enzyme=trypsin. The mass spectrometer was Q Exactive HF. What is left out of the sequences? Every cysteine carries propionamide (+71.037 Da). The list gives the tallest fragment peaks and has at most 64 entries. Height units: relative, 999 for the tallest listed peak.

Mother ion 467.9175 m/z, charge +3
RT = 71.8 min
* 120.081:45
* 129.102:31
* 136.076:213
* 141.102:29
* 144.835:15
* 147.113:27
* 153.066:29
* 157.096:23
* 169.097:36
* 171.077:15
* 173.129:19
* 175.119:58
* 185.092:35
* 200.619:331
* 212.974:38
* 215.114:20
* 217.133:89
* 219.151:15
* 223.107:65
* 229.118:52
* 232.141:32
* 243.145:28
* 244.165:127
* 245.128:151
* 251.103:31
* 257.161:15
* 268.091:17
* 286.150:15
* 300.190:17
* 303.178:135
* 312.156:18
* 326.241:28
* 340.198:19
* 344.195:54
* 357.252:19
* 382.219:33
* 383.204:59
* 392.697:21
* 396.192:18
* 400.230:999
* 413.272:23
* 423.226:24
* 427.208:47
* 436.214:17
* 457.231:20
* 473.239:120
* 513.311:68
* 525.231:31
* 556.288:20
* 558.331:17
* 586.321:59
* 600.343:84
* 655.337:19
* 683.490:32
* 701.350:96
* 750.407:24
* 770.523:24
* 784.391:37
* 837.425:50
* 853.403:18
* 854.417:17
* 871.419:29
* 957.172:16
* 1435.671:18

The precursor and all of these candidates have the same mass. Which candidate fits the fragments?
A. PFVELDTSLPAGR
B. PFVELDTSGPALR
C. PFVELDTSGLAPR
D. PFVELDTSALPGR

PFVELDTSLPAGR, listed as A. Series b and y, matched ions: 13 for A, 9 for B, 9 for C and 10 for D.

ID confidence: very high
Interpreted peaks:
immonium F 120.081
int PA-CO 141.102
int PA 169.097
y1 175.119
y4^2+ 200.619
y2-NH3 215.114
a2 217.133
int VE 229.118
y2 232.141
b2 245.128
y5^2+ 257.161
y3-NH3 286.150
y3 303.178
b3 344.195
y4-H2O 382.219
y4-NH3 383.204
y4 400.230
int VELD 457.231
b4 473.239
y5 513.311
a5 558.331
b5 586.321
y6 600.343
b6 701.350
b7-H2O 784.391
b8-H2O 871.419